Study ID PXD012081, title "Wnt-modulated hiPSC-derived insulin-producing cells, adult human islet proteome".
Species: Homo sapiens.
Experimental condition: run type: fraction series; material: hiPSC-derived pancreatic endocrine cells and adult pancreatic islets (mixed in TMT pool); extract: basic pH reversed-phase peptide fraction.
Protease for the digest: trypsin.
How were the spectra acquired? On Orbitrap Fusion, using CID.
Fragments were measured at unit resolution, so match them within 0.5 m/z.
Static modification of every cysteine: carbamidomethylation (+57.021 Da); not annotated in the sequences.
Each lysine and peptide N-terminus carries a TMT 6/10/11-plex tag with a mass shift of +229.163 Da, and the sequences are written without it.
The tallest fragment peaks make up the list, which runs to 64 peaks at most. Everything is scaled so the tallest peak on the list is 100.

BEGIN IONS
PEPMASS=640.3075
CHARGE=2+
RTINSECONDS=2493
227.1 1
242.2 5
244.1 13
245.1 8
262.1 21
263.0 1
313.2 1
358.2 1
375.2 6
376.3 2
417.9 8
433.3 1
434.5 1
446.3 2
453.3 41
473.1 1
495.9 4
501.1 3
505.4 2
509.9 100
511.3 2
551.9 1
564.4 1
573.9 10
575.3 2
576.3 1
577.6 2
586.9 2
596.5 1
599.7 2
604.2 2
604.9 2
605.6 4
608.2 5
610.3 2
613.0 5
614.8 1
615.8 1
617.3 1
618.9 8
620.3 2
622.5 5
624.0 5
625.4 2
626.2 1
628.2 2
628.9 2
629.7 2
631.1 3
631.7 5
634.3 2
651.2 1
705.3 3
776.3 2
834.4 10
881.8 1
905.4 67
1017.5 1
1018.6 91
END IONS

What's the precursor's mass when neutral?
1278.600 Da, the result of (m/z minus 1.00728) times 2.

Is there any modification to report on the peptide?
No, there is none to report.

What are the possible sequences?
#1 MTDQEAIQD, 99%

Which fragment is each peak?
262.1 -> y2, 375.2 -> y3, 705.3 -> b4, 834.4 -> b5, 905.4 -> b6, 1018.6 -> b7, 244.1 -> y2-H2O

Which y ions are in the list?
y2 and y3.

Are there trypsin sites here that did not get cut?
None.

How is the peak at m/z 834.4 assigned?
m/z 834.4 represents b5, namely the first 5 residues (MTDQE), charge 1+.

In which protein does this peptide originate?
Nucleophosmin (NPM1, P06748), residues 278 to 286.